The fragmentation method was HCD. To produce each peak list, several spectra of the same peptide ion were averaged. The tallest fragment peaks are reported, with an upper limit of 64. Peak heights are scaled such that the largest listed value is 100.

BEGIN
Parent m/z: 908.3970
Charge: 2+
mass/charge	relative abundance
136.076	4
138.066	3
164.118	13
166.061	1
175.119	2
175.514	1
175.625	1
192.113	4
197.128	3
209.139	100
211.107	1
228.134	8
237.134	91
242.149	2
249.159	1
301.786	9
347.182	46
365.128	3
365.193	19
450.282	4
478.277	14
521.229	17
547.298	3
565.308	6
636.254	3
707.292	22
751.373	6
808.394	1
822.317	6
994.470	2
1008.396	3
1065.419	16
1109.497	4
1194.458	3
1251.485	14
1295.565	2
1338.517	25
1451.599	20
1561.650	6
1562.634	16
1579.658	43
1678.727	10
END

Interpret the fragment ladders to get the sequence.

Since the precursor at m/z 908.3970 has charge 2+, its neutral mass is 1814.779 Da.

y series (read from the C-terminus; start 19.018, water plus a proton):
y 365.128: +346.110 = an unresolved gap
y 521.229: +156.101 = R
y 636.254: +115.025 = D
y 707.292: +71.038 = A
y 822.317: +115.025 = D
y 1008.396: +186.079 = W
y 1065.419: +57.023 = G
y 1194.458: +129.039 = E
y 1251.485: +57.027 = G
y 1338.517: +87.032 = S
y 1451.599: +113.082 = L/I
y 1579.658: +128.059 = Q
y 1678.727: +99.069 = V
MH+ exceeds the last y ion by 137.06, corresponding to H

b fragments, read from the N-terminus, starting with one proton (1.007):
b2 237.134: +236.127 = a gap that could be H + V
b3 365.193: +128.059 = Q
b4 478.277: +113.084 = L/I
b5 565.308: +87.031 = S
b 751.373: +186.065 = a gap that could be W, or A + D, or E + G
b 808.394: +57.021 = G
b 994.470: +186.076 = W
b 1109.497: +115.027 = D
b 1295.565: +186.068 = a gap that could be W, or A + D, or E + G
What remains between the final b ion and the whole peptide (MH+, less water)? 502.21 = an unresolved gap

What the steps support is HVQLSGEGWDADR[346.110]; they leave the rest open. L stands for leucine or isoleucine, which have the same mass.

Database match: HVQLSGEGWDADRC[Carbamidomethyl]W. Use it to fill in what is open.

346.110: C[Carbamidomethyl]W, 346.110 by calculation
Its calculated mass is 1814.779 Da, and the precursor gives 1814.779.

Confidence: very high
Peak annotations:
209.14,a2
228.13,internal VQ
237.13,b2
242.15,internal QL
347.18,b3-18
365.13,y2
365.19,b3
450.28,a4
478.28,b4
521.23,y3
547.30,b5-18
565.31,b5
636.25,y4
707.29,y5
751.37,b7
808.39,b8
822.32,y6
994.47,b9
1008.40,y7
1065.42,y8
1109.50,b10
1194.46,y9
1251.49,y10
1295.57,b12
1338.52,y11
1451.60,y12
1561.65,y13-18
1562.63,y13-17
1579.66,y13
1678.73,y14